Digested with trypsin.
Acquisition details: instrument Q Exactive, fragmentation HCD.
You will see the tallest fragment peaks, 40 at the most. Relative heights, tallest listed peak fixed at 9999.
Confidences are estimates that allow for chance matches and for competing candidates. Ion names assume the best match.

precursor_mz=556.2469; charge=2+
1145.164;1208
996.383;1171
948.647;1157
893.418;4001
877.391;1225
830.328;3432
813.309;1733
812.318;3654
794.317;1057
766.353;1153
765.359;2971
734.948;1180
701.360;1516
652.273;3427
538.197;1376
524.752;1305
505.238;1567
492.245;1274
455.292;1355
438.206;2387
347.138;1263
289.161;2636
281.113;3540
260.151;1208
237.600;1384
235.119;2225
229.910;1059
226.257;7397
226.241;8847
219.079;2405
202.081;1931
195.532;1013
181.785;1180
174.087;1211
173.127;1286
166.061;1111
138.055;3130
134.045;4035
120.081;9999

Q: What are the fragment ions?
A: 219.079 b2; 289.161 y2; 347.138 b3; 438.206 y7-H2O^2; 505.238 y4; 652.273 y5; 701.360 y6-CH4SO; 765.359 y6; 893.418 y7

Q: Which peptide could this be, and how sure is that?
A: AM[Oxidation]QLM[Oxidation]TDNR
Certainty: 99%
Close rivals: none found

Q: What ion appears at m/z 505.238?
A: Assignment for m/z 505.238: y4, i.e. the last 4 residues (TDNR), charge 1+.

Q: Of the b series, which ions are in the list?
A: b2 and b3.